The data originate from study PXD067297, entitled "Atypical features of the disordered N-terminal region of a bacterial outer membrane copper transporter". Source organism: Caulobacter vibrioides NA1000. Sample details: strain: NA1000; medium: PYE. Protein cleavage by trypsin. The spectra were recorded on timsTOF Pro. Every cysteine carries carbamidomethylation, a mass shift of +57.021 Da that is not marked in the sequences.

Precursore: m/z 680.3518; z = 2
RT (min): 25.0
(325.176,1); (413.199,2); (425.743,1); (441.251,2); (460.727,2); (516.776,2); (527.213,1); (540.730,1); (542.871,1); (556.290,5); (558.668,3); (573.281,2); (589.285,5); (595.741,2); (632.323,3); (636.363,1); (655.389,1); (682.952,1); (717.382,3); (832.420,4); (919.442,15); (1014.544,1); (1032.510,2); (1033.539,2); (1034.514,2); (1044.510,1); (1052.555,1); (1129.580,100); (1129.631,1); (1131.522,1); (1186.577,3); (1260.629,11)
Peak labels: 1129.580 y10, 919.442 y8, 1260.629 y11, 556.290 y10-18(2+), 589.285 y5, 832.420 y7, 717.382 y6, 413.199 internal PISD, 441.251 b4, 516.776 y9(2+), 1052.555 b10-18
Suggested sequence: VMPISDKLEGDR
Confidence in the match: almost certain
Formula: C57H98N16O20S | Precursor error: +1.9 ppm | Share of listed intensity explained: 81% | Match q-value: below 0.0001 | Protein's organism: Caulobacter vibrioides